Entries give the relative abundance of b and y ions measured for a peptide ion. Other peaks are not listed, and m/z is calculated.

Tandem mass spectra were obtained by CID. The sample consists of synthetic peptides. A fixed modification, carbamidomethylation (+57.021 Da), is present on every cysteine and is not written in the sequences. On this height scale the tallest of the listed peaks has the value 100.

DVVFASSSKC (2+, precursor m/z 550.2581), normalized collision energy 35
179.0485	34	y1
215.1026	23	b2
307.1435	8	y2
314.1711	32	b3
393.6762	1	y7^2
394.1755	15	y3
443.2104	32	y8^2
461.2395	29	b4
481.2075	24	y4
492.7446	8	y9^2
532.2766	80	b5
568.2396	49	y5
619.3086	18	b6
639.2767	46	y6
706.3406	9	b7
786.3451	80	y7
793.3727	19	b8
885.4135	37	y8
921.4677	100	b9

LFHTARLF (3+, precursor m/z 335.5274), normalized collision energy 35
261.1598	2	b2
285.6554	6	b5^2
304.1818	10	y5^2
363.7059	4	b6^2
372.7112	10	y6^2
398.2187	4	b3
420.2480	4	b7^2
435.2714	2	y3
446.2454	100	y7^2
506.3085	2	y4
607.3562	6	y5

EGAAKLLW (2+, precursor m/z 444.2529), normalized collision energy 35
187.0713	6	b2
205.0972	100	y1
318.1812	16	y2
329.1456	3	b4
351.2209	6	y6^2
431.2653	14	y3
559.3602	24	y4
630.3973	5	y5
683.4086	11	b7
701.4344	10	y6

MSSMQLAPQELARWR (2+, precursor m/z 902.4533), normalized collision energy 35
361.1983	29	y2
437.1523	10	b4
517.2994	5	y3
528.2909	43	y8^2
563.8094	38	y9^2
565.2109	14	b5
588.3365	14	y4
620.3515	24	y10^2
678.2949	19	b6
684.3807	52	y11^2
701.4205	67	y5
722.3578	14	b13^2
749.3320	29	b7
749.9010	43	y12^2
793.4170	52	y13^2
815.3975	10	b14^2
830.4631	24	y6
836.9330	29	y14^2
846.3848	24	b8
958.5217	5	y7
1055.5745	100	y8
1103.4860	10	b10
1126.6116	43	y9
1239.6957	14	y10
1367.7543	5	y11
1443.7083	43	b13
1629.7876	43	b14

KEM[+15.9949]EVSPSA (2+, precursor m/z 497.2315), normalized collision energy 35
177.0870	3	y2
274.1397	57	y3
361.1718	95	y4
405.1802	5	b3
409.1917	4	b7^2
452.7077	28	b8^2
460.2402	3	y5
534.2228	4	b4
589.2828	4	y6
633.2913	100	b5
720.3232	74	b6
736.3182	1	y7
817.3760	2	b7
904.4081	3	b8

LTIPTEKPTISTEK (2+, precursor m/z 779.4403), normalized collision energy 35
328.2231	2	b3
377.2031	2	y3
464.2351	4	y4
567.3060	2	y10^2
577.3192	2	y5
615.8325	100	y11^2
655.3661	2	b6
672.3745	24	y12^2
678.3668	3	y6
722.8983	4	y13^2
903.5146	11	y8
1032.5571	5	y9
1094.6456	2	b10
1133.6049	4	y10
1230.6576	32	y11
1411.7679	2	b13

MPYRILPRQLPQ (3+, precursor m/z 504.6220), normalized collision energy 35
147.0764	1	y1
244.1292	22	y2
331.1782	2	b5^2
369.7165	5	y6^2
387.7202	17	b6^2
436.2466	2	b7^2
482.8005	2	y8^2
514.2971	1	b8^2
578.3264	3	b9^2
634.8685	100	b10^2
642.3828	14	y10^2
661.3490	3	b5
683.3948	10	b11^2
690.9092	78	y11^2
738.4257	21	y6
774.4331	3	b6

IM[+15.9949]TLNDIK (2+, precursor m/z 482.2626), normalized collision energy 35
147.1128	5	y1
245.1370	1	y4^2
260.1969	41	y2
261.1267	20	b2
362.1744	8	b3
375.2238	4	y3
425.7206	13	y7^2
475.2585	4	b4
489.2667	5	y4
589.3014	4	b5
602.3508	12	y5
703.3985	100	y6
704.3284	66	b6
817.4124	7	b7
850.4339	12	y7

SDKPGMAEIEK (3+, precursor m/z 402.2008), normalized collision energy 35
147.1128	6	y1
203.0663	13	b2
214.6106	3	b4^2
243.1214	3	b5^2
259.6447	3	y4^2
276.1554	4	y2
295.1632	51	y5^2
308.6416	10	b6^2
331.1612	6	b3
344.1602	36	b7^2
360.6835	9	y6^2
389.2395	39	y3
428.2140	1	b4
437.7206	9	y8^2
465.2235	4	b9^2
485.2354	9	b5
501.7681	100	y9^2
518.2820	36	y4
529.7448	9	b10^2
559.2816	42	y10^2
589.3192	52	y5
616.2759	19	b6
687.3130	6	b7
816.3557	3	b8
874.4339	3	y8

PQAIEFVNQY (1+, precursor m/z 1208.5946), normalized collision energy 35
410.2398	14	b4
424.1827	3	y3
523.2511	4	y4
539.2824	35	b5
670.3195	15	y5
686.3508	53	b6
785.4192	100	b7
799.3621	10	y6
899.4622	46	b8
912.4462	6	y7
983.4833	6	y8
1027.5208	100	b9

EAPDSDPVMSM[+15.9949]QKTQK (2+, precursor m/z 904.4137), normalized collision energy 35
376.2191	8	y3
504.3140	5	y4
597.3045	61	y10^2
615.2256	16	b6
632.3726	3	y5
654.8179	5	y11^2
698.3340	68	y12^2
779.4080	8	y6
804.3738	66	y14^2
811.3469	8	b8
831.3609	5	b15^2
839.8924	34	y15^2
866.4400	24	y7
942.3873	5	b9
997.4805	18	y8
1176.4547	8	b11
1193.6017	100	y10
1304.5133	3	b12
1308.6287	8	y11
1395.6606	3	y12

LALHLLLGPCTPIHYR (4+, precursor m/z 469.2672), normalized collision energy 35
175.1190	2	y1
185.1284	7	b2
238.1242	1	y3^2
262.8134	1	y6^3
274.6814	1	b5^2
294.6663	1	y4^2
316.1570	2	y7^3
331.2234	12	b6^2
338.1823	4	y2
343.1927	6	y5^2
348.5079	36	y8^3
367.5150	41	y9^3
387.7654	14	b7^2
393.7165	5	y6^2
405.2097	22	y10^3
416.2762	15	b8^2
435.2714	5	b4
442.9044	3	y11^3
473.7318	2	y7^2
475.2412	3	y3
480.5991	1	y12^3
512.9622	4	b14^3
522.2582	40	y8^2
526.2854	8	y13^3
544.8179	4	b10^2
548.3555	10	b5
550.7689	59	y9^2
563.9801	100	y14^3
567.3166	2	b15^3
588.3253	81	y4
595.3417	3	b11^2
607.3110	70	y10^2
661.4396	29	b6
663.8530	11	y11^2
685.3780	9	y5
720.3950	10	y12^2
774.5236	10	b7
786.4257	2	y6
831.5451	7	b8

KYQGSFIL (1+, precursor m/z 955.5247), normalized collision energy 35
292.1656	3	b2
392.2544	2	y3
420.2242	9	b3
477.2456	2	b4
536.3079	1	y5
564.2776	8	b5
664.3665	8	y6
711.3461	31	b6
824.4301	100	b7
827.4298	11	y7

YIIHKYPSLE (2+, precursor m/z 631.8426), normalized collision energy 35
261.1445	6	y2
277.1547	22	b2
348.1765	1	y3
390.2387	4	b3
437.2269	33	y7^2
445.2293	23	y4
458.2580	2	b7^2
493.7689	100	y8^2
501.7740	4	b8^2
527.2977	15	b4
550.3110	11	y9^2
558.3160	43	b9^2
608.2926	19	y5
655.3926	10	b5
736.3876	46	y6
818.4559	25	b6
873.4465	64	y7
915.5087	2	b7
986.5306	36	y8
1002.5407	5	b8
1115.6248	4	b9